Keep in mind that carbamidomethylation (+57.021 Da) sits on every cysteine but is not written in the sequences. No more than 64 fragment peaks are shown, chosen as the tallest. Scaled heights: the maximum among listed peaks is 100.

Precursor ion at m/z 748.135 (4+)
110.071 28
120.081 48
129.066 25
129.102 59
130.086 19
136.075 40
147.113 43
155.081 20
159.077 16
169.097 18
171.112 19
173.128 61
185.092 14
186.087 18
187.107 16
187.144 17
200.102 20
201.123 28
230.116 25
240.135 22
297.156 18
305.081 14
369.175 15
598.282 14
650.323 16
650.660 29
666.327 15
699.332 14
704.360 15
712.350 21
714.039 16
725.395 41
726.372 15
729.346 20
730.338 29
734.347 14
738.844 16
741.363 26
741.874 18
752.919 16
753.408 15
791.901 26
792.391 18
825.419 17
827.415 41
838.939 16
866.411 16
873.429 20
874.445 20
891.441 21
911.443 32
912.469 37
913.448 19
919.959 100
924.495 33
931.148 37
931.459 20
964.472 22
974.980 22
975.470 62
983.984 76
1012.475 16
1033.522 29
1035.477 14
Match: AGAPPGLFNVVQGGAATGQFLCHHREVAK - highly likely
PTMs: only the fixed ones | Chemical formula: C132H205N41O37S | Calculated monoisotopic mass: 2988.5141 Da | Share of listed intensity explained: 53% | Cleavages seen: 12 of 28 | Protein match: 4-trimethylaminobutyraldehyde dehydrogenase (Aldh9a1, Q9JLJ2) | Location: 199-227 | Organism: Mus musculus
Fragment assignments: {"imm H": 110.07, "imm F": 120.08, "b2": 129.07, "y1-H2O": 129.10, "y1-NH3": 130.09, "y1": 147.11, "internal PG": 155.08, "internal TG": 159.08, "internal AP": 169.10, "internal GL": 171.11, "internal QG": 186.09, "b3": 200.10, "y2-NH3": 201.12, "b4": 297.16, "y11-NH3++": 704.36, "y12++": 741.36, "y13++": 791.90, "b9": 825.42, "y14++": 827.42, "y16++": 891.44, "y17-NH3++": 911.44, "y17++": 919.96, "b10": 924.50, "y18-H2O++": 974.98, "y18-NH3++": 975.47, "y18++": 983.98, "y19++": 1033.52}

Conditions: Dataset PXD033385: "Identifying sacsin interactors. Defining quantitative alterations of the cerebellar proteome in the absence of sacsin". Species in the dataset: Homo sapiens and Mus musculus. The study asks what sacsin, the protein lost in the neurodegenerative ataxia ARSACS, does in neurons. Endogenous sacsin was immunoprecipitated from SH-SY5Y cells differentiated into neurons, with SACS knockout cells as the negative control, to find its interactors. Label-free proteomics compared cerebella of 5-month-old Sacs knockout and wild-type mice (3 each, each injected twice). Digestion: trypsin. Tandem mass spectra were obtained by HCD.